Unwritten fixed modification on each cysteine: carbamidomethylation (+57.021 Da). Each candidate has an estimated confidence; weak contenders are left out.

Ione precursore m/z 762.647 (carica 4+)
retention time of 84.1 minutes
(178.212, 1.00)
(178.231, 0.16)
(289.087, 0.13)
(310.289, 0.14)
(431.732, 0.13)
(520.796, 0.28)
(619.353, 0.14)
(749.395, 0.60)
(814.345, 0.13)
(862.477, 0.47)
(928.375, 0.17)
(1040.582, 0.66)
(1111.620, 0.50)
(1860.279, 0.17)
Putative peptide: HNVEVLGILSDDVETDTVAPGENLK[GG]IR - 60% / anything else - 40%
Assignments:
1040.582 → y8
749.395 → b7
1111.620 → y9
862.477 → b8
520.796 → y8++

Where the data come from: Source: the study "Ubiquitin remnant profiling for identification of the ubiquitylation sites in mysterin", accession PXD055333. The origin of the sample is Homo sapiens. Protein digestion was performed with trypsin. The measurements used Orbitrap Fusion Lumos as the mass spectrometer and HCD for fragmentation.